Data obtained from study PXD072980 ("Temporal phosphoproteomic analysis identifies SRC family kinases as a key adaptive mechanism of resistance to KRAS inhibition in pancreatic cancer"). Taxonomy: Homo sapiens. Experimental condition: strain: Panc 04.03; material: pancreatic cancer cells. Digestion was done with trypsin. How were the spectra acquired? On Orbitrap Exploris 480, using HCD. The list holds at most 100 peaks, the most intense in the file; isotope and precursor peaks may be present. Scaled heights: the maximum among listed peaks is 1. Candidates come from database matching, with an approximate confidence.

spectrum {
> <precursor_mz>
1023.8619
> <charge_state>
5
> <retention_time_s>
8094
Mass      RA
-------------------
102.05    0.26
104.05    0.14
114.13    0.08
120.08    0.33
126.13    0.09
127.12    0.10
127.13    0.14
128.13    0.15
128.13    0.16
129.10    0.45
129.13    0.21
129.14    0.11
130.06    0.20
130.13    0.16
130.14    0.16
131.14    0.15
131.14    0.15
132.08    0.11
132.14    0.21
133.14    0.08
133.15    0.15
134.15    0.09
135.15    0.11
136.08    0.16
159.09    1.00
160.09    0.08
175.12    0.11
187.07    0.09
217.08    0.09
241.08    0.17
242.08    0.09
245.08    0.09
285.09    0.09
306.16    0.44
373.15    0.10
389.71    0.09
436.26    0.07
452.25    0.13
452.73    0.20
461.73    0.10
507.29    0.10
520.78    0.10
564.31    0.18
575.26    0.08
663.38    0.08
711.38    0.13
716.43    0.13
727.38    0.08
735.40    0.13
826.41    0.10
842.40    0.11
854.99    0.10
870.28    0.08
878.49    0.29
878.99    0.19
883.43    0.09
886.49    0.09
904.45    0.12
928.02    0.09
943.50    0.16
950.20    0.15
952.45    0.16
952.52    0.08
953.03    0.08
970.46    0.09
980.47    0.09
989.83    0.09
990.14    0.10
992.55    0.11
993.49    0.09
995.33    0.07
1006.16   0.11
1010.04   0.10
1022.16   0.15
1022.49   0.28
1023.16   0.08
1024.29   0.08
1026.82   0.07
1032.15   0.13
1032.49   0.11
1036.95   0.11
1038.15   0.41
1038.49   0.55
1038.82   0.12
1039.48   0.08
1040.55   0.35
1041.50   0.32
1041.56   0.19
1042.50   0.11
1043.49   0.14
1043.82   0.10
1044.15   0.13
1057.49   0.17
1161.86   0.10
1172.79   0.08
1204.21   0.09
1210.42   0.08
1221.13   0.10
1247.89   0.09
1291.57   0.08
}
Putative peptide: (+304.21)-MAGFDGSAW(+15.99)DEEEEEPPDHQY(+79.97)YNDFPGK(+304.21)EPPLGGVVDMR
Est. probability: 0.85
PTMs: a TMTpro tag on the N-terminus, oxidation on W9, phosphorylation on Y21 and a TMTpro tag on K28
Theoretical neutral mass: 5114.2549 Da
Precursor error: +3.6 ppm
Residues whose order the peaks leave open: D10-E15, P16-F25, P26-E29, P31-D37
Interpreted peaks:
Imm-E: 102.05
Imm-M: 104.05
Imm-F: 120.08
tag reporter: 126.13
tag reporter: 127.12
tag reporter: 127.13
tag reporter: 128.13
tag reporter: 128.13
tag reporter: 129.13
tag reporter: 129.14
tag reporter: 130.13
tag reporter: 130.14
tag reporter: 131.14
tag reporter: 131.14
tag reporter: 132.14
tag reporter: 133.14
tag reporter: 133.15
tag reporter: 134.15
tag reporter: 135.15
Imm-Y: 136.08
Imm-W: 159.09
Imm-W 13C: 160.09
y1: 175.12
DE-CO internal: 217.08
DE internal: 245.08
y2: 306.16
b1: 436.26
b2: 507.29
y10^2: 520.78
b3: 564.31
PPDHQ internal: 575.26
b4: 711.38
PGK(+304.21)E internal: 716.43
b5: 826.41
y14^2: 878.49
y14^2 13C: 878.99
b6: 883.43
y9: 943.50
b7-H2O: 952.45
b7: 970.46
y24^3: 1038.15
y24^3 13C: 1038.49
y24^3 13C2: 1038.82
y10: 1040.55
b8: 1041.50
y10 13C: 1041.56
b8 13C: 1042.50
y30^3: 1291.57